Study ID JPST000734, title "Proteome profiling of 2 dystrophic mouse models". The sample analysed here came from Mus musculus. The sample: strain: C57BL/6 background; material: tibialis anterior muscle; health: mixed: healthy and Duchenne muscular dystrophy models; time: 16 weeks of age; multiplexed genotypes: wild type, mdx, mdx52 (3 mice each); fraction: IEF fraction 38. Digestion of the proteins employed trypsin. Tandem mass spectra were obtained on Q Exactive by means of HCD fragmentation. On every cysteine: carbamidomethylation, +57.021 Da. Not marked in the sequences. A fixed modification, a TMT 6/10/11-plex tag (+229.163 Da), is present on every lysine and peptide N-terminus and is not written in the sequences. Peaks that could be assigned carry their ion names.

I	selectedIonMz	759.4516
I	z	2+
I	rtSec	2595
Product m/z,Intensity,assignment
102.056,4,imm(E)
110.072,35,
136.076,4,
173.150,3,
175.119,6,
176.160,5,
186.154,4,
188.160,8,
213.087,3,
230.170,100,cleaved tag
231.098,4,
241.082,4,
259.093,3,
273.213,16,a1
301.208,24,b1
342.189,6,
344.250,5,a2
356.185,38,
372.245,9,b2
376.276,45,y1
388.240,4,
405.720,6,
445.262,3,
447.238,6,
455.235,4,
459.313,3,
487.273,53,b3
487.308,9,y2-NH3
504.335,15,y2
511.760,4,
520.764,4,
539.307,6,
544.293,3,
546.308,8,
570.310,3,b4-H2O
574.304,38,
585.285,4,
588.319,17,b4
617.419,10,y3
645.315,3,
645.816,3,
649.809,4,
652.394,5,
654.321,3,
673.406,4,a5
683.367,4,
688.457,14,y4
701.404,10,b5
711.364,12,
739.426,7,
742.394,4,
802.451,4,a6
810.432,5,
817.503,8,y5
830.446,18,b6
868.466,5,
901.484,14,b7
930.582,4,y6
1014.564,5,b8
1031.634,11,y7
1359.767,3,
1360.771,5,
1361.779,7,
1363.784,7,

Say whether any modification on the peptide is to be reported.
Modifications to report: none.

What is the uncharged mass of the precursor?
Multiplying (m/z − 1.00728) by 2 gives a neutral mass of 1516.889 Da.

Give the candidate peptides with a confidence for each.
- AADTIEALQK [almost certain]

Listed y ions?
y1, y2, y3, y4, y5, y6 and y7.